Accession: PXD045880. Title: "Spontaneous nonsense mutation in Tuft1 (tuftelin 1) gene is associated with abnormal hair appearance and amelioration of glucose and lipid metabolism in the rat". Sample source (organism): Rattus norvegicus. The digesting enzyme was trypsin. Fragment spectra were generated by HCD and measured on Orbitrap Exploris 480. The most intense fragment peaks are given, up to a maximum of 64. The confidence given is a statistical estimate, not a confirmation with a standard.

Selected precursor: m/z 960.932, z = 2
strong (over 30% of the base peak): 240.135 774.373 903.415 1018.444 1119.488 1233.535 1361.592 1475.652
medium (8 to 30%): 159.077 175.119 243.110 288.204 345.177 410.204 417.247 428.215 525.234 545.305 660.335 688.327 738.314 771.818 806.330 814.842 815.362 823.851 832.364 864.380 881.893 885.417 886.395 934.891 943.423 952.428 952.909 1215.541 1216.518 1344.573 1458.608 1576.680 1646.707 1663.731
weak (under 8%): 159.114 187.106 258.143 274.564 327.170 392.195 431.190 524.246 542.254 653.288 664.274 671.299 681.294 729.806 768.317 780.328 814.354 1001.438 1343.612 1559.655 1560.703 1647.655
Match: ASVSTNQNTDENDQELR, probability 0.99
PTMs: none | Backbone bonds with an ion: 15 of 16 | From protein: Tankyrase 1 binding protein 1 (Tnks1bp1, D3ZF26) | Position in protein: 882-898 | Order not shown by the fragments: A1-S2
Peak labels: 1233.535 (y10) | 1119.488 (y9) | 1018.444 (b10) | 1475.652 (y12) | 240.135 (b3-H2O) | 1361.592 (y11) | 903.415 (b9) | 774.373 (y6) | 1576.680 (y13) | 175.119 (y1) | 1344.573 (y11-NH3) | 545.305 (y4) | 1663.731 (y14) | 660.335 (y5) | 417.247 (y3) | 288.204 (y2) | 1216.518 (y10-NH3) | 823.851 (y14-NH3(2+)) | 952.428 (parent-NH3(2+)) | 428.215 (b5-H2O) | 688.327 (b7) | 886.395 (b9-NH3) | 1458.608 (y12-NH3) | 881.893 (y15(2+)) | 1215.541 (y10-H2O) | 738.314 (y12(2+)) | 345.177 (b4) | 1646.707 (y14-NH3) | 159.077 (b2) | 885.417 (b9-H2O) | 243.110 (int(NQ)) | 832.364 (y14(2+)) | 780.328 (y13-NH3(2+)) | 1559.655 (y13-NH3) | 187.106 (int(SV)) | 729.806 (y12-NH3(2+)) | 431.190 (int(STNQ)) | 681.294 (y11(2+)) | 258.143 (b3) | 327.170 (b4-H2O) | 671.299 (b7-NH3) | 159.114 (int(SV-CO)) | 542.254 (b6-H2O)